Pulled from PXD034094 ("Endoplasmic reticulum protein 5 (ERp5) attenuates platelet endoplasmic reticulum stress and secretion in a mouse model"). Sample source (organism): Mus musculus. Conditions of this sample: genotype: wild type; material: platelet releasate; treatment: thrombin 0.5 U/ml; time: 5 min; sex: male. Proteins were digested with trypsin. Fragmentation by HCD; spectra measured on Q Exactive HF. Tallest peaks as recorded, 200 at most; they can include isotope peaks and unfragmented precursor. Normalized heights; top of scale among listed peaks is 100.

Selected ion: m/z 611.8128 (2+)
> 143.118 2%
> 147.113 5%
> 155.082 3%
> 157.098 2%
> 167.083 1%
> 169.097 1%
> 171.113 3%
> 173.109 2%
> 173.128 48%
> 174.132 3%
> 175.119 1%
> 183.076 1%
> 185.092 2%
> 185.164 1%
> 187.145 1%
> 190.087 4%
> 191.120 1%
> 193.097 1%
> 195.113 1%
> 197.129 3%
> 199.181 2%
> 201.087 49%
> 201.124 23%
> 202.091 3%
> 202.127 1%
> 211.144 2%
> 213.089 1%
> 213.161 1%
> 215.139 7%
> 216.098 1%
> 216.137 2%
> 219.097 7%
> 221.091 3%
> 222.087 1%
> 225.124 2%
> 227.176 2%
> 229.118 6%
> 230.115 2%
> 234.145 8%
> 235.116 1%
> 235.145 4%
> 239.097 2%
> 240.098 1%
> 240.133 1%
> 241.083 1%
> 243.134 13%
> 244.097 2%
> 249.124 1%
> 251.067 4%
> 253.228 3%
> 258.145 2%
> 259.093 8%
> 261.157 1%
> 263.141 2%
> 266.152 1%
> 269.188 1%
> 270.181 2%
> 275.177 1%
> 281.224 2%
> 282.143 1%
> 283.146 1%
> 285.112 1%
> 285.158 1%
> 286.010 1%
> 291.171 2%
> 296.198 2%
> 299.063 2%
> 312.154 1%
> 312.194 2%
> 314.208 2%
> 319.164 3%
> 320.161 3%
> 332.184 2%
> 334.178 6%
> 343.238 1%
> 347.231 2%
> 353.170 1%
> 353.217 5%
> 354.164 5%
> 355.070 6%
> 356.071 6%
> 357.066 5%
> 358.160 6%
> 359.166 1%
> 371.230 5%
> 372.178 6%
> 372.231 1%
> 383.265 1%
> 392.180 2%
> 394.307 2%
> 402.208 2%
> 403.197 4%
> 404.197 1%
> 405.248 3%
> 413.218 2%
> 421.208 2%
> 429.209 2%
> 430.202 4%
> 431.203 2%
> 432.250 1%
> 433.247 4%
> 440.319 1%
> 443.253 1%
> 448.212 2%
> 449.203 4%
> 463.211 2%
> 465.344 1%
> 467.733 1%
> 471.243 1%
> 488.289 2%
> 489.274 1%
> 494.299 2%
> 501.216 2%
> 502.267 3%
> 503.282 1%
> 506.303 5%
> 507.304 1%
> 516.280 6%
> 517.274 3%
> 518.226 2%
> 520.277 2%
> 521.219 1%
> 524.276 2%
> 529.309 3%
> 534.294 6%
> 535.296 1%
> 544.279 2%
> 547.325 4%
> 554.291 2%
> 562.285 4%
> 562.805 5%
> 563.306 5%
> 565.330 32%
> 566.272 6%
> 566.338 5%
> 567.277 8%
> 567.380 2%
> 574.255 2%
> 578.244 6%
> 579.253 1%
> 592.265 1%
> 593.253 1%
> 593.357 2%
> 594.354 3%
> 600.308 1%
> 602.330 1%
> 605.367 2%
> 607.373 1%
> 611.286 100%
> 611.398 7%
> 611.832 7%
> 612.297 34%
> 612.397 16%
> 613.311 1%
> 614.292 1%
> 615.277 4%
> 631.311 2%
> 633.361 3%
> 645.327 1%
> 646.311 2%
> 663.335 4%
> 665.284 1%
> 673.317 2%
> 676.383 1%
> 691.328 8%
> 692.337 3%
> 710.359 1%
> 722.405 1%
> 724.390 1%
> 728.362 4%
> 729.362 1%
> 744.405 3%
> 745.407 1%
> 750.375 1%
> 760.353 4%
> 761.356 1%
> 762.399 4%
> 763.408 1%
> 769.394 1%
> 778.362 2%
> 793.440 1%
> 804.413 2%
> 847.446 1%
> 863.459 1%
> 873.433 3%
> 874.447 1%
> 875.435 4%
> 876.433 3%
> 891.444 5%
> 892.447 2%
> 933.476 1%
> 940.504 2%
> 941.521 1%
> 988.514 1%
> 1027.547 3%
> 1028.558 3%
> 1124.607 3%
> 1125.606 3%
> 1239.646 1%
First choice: SIIGYVEELEA (high, 99%)
Modified residues: none; Chemical formula: C55H87N11O20; Theoretical neutral mass: 1221.6129 Da; Intensity explained: 28%; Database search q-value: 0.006; Neutral mass: 1221.611 Da; Order taken from the database: S1-I2, E10-A11
Interpreted peaks: 201.087 y2-H2O+, 173.128 a2+, 201.124 b2+, 219.097 y2+, 358.160 int(VEE), 534.294 b5+, 516.280 b5-H2O+, 334.178 int(IGY), 372.178 int(EEL), 353.217 b4-H2O+, 354.164 int(EEL-H2O), 371.230 b4+, 891.444 b8+, 762.399 b7+, 433.247 int(IGYV), 449.203 int(GYVE), 320.161 int(GYV), 174.132 a2+ 13C, 873.433 b8-H2O+, 633.361 b6+, 202.091 y2-H2O+ 13C, 296.198 b3-H2O+, 892.447 b8+ 13C, 314.208 b3+, 332.184 y3+, 392.180 int(YVE), 605.367 a6+, 763.408 b7+ 13C, 202.127 b2+ 13C, 535.296 b5+ 13C, 471.243 int(VEEL), 359.166 int(VEE) 13C, 372.231 b4+ 13C